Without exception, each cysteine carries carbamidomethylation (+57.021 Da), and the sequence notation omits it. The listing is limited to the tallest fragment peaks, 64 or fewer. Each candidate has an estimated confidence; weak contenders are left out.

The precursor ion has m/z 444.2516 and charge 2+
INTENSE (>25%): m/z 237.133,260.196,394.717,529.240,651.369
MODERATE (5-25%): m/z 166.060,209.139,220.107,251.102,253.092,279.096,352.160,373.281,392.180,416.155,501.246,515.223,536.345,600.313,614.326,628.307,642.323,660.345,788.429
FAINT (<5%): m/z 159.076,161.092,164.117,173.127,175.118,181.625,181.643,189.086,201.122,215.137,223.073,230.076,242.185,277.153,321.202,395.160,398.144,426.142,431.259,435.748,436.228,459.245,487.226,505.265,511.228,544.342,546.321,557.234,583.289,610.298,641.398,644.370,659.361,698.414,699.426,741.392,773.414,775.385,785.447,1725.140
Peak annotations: 209.139 is a2, 237.133 is b2, 242.185 is y2-H2O, 251.102 is DY-CO internal, 253.092 is HD internal, 260.196 is y2, 277.153 is YL internal, 279.096 is DY internal, 352.160 is b3, 373.281 is y3, 392.180 is DYL internal, 394.717 is y6++, 416.155 is HDY internal, 487.226 is a4, 505.265 is DYLL internal, 515.223 is b4, 529.240 is HDYL internal, 536.345 is y4, 600.313 is a5, 610.298 is b5-H2O, 628.307 is b5, 651.369 is y5, 741.392 is b6, 788.429 is y6
Peptide: VHDYLLK - 99%
Chemical formula: C42H66N10O11 | Mass error: -2.9 ppm | Intensity explained: 73% | Taxon: Saccharomyces cerevisiae | Order not fixed by the main ion series: none

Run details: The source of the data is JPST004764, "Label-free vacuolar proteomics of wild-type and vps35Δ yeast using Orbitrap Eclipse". Derived from Saccharomyces cerevisiae. The study asks which proteins, especially retromer cargoes, accumulate in the vacuole when the retromer subunit Vps35 is missing. Vacuoles were isolated from wild-type and vps35 deletion budding yeast grown to stationary phase and compared by label-free proteomics. Sample conditions: strain: BY4741; material: isolated vacuoles; genotype: wild type; time: stationary phase. Digestion enzyme: trypsin. The instrument in this experiment was Orbitrap Eclipse; ions were fragmented by HCD.